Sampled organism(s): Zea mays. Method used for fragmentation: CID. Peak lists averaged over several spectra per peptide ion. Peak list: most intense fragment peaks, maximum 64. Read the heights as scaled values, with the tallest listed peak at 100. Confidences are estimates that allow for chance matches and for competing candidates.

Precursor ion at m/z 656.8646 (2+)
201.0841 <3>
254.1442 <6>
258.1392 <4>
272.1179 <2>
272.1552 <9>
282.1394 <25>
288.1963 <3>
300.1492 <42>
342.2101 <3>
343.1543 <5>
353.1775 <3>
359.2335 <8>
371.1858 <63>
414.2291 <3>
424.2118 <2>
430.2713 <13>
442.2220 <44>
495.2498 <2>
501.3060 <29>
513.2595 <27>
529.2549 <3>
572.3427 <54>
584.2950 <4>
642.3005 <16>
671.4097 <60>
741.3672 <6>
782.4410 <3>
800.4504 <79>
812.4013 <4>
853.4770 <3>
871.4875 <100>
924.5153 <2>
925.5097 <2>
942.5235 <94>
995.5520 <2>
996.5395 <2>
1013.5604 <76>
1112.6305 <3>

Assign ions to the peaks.
y2	288.1963
y3	359.2335
y4	430.2713
y5	501.3060
y6	572.3427
y7	671.4097
y8	800.4504
y9	871.4875
y10	942.5235
y11	1013.5604
y12	1112.6305
b2	201.0841
b3	300.1492
b4	371.1858
b5	442.2220
b6	513.2595
b7	642.3005
b8	741.3672
b9	812.4013
y3-NH3	342.2101
y8-H2O	782.4410
y9-H2O	853.4770
y10-H2O	924.5153
y11-H2O	995.5520
y11-NH3	996.5395
b3-H2O	282.1394
b4-H2O	353.1775
b5-H2O	424.2118
b6-H2O	495.2498
a3	272.1552
a5	414.2291
int. SVA	258.1392
int. AAE	272.1179
int. AAAE	343.1543

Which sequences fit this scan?
1. (ac)-ASVAAAEVAAAALR: 99%

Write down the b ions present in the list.
b2, b3, b4, b5, b6, b7, b8 and b9.

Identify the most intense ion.
At m/z 871.4875: y9, corresponding to the last 9 residues (AEVAAAALR), charge 1+.

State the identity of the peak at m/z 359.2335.
m/z 359.2335 is assigned as y3, that is, the last 3 residues (ALR), charge 1+.